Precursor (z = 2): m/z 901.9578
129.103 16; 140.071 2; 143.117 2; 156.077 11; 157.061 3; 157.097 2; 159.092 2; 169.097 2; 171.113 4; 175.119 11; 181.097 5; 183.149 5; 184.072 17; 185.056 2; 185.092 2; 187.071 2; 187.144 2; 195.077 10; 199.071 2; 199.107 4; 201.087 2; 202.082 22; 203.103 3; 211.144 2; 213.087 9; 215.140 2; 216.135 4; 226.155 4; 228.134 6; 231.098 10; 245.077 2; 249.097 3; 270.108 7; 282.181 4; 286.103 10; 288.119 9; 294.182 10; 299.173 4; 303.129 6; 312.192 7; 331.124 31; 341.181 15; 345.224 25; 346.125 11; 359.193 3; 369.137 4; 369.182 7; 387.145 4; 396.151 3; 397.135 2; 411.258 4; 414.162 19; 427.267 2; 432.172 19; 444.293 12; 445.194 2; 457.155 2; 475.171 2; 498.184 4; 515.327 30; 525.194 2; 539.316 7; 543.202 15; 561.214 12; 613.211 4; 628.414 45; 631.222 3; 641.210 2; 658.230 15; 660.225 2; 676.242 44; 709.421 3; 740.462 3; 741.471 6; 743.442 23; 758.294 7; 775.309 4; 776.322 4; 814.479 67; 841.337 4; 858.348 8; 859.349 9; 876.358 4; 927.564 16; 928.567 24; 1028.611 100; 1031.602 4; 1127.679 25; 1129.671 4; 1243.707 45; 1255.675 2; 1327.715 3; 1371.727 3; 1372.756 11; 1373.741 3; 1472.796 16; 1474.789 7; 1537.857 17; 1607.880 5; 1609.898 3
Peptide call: [+57.0215]-SGETEDVTIADIAVGLR - 0.75
Observed mass: 1801.901 Da
Interpreted peaks: {"int. VG-CO": 129.103, "int. AV-CO": 143.117, "int. VG": 157.097, "int. AV": 171.113, "y1": 175.119, "b2-H2O": 184.072, "int. GE": 187.071, "int. TI-CO": 187.144, "b2": 202.082, "int. ET-CO": 203.103, "int. ET-H2O": 213.087, "int. TI": 215.140, "int. AVG": 228.134, "int. ET": 231.098, "int. ED": 245.077, "int. GET-H2O": 270.108, "int. GET": 288.119, "a3": 303.129, "b3": 331.124, "y3": 345.224, "int. TED": 346.125, "b4-H2O": 414.162, "y4-NH3": 427.267, "b4": 432.172, "y4": 444.293, "int. TEDV": 445.194, "int. ETED": 475.171, "y5": 515.327, "b5-H2O": 543.202, "b5": 561.214, "y6": 628.414, "b6-H2O": 658.230, "b6": 676.242, "y7": 743.442, "b7": 775.309, "y8": 814.479, "b8-H2O": 858.348, "b8": 876.358, "y9": 927.564, "y10": 1028.611, "y11": 1127.679, "y14": 1472.796}

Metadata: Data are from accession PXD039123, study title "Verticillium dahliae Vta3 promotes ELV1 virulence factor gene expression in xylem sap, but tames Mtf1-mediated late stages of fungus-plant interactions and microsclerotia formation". Species: Verticillium dahliae JR2. Mycelium grown 5 days in potato dextrose medium; protein extraction, GFP-Trap agarose pull-down, chloroform-methanol extraction, trypsin digest with RapiGest, StageTip cleanup; nanoLC-MS/MS on Q Exactive HF (HCD), MaxQuant/Perseus label-free analysis. The sample: strain: JR2; material: mycelium; medium: potato dextrose medium; time: 5 days growth; extract: GFP-Trap pull-down eluate. Protease for the digest: trypsin. Instrument for these spectra: Q Exactive HF. The software merged each recognised isotope cluster into one peak at charge 1.